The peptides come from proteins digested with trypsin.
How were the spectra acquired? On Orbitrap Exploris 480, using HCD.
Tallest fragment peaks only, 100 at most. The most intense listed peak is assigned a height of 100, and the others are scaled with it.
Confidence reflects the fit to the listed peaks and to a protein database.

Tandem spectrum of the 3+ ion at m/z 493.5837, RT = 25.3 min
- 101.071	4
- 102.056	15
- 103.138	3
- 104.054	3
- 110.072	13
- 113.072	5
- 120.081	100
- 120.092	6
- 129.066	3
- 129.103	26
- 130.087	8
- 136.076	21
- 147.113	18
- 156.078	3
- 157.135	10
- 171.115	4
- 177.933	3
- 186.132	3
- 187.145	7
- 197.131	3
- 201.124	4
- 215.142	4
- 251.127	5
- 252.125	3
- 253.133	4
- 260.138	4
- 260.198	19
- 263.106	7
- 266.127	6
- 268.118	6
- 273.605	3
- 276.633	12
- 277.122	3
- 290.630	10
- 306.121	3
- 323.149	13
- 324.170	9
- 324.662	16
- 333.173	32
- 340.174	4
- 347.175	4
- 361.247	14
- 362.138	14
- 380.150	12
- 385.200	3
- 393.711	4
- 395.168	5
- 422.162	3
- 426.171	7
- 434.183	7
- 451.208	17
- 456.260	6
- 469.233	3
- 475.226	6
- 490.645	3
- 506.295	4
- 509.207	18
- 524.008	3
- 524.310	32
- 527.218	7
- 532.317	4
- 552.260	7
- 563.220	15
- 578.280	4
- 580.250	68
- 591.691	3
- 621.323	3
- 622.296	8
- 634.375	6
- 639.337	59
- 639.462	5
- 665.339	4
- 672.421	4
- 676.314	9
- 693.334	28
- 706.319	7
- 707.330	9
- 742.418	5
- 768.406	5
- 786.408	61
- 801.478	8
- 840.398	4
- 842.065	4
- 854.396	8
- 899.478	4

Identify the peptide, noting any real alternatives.
ANHQELFDYTIK
ID confidence: 99%
Not ruled out: none in contention

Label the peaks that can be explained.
[(101.071, "imm(Q)"), (102.056, "imm(E)"), (110.072, "imm(H)"), (120.081, "imm(F)"), (129.103, "y1-18"), (130.087, "y1-17"), (136.076, "imm(Y)"), (147.113, "y1"), (187.145, "int(TI-28)"), (197.131, "int(TI-18)"), (215.142, "int(TI)"), (260.198, "y2"), (263.106, "int(FD)"), (266.127, "int(HQ)"), (290.630, "b5^2+"), (306.121, "b3-17"), (323.149, "b3"), (347.175, "b6^2+"), (361.247, "y3"), (362.138, "int(DYT-18)"), (380.150, "int(DYT)"), (393.711, "y6^2+"), (395.168, "int(HQE)"), (426.171, "int(FDY)"), (434.183, "b4-17"), (451.208, "b4"), (506.295, "y4-18"), (524.310, "y4"), (527.218, "int(FDYT)"), (563.220, "b5-17"), (580.250, "b5"), (621.323, "y5-18"), (639.337, "y5"), (665.339, "a6"), (676.314, "b6-17"), (693.334, "b6"), (768.406, "y6-18"), (786.408, "y6"), (840.398, "b7")]

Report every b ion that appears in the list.
b3, b4, b5, b6 and b7.

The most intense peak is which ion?
It is imm(F) at m/z 120.081: the immonium ion of phenylalanine.